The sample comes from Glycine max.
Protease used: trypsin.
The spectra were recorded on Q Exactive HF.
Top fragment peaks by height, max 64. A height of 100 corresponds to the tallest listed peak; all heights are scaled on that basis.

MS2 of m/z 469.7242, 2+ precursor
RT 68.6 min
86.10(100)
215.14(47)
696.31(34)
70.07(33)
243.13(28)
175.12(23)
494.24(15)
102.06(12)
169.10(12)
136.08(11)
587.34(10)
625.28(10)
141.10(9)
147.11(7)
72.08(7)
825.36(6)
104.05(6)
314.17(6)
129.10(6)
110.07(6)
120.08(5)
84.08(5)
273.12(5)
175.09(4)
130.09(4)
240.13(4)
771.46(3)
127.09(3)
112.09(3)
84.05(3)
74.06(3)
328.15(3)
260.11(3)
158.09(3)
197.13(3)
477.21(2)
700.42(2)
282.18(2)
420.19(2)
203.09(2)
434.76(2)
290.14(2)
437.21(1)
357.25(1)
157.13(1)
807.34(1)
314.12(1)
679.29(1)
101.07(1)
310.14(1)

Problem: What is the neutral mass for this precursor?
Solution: 937.434 Da = 2 × (m/z − 1.00728).

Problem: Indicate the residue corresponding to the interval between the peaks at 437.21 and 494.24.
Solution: Measured gap 57.03 versus residue mass 57.02: a match to glycine (G).

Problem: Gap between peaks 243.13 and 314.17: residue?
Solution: With a residue mass of 71.04, alanine (A) matches the gap of 71.04.

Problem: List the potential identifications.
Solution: LEAMGFDR (very high)

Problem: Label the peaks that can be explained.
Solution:
86.10,immonium L/I
215.14,a2
696.31,y6
243.13,b2
175.12,y1
494.24,y4
102.06,immonium E
625.28,y5
825.36,y7
104.05,immonium M
314.17,b3
120.08,immonium F
273.12,y2-NH3
175.09,internal-AM-CO
112.09,immonium R-NH3
84.05,immonium E-H2O
260.11,internal-AMG
158.09,y1-NH3
477.21,y4-NH3
420.19,y3-NH3
203.09,internal-AM
290.14,y2
437.21,y3
807.34,y7-H2O
679.29,y6-NH3

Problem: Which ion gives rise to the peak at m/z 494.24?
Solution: m/z 494.24, ion y4, the last 4 residues (GFDR), charge 1+.

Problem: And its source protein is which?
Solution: Ubiquitin receptor RAD23 (LOC100818012, I1LEX5), residues 370 to 377; number of other genes with the same peptide: 9.

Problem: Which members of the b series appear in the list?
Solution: b2 and b3.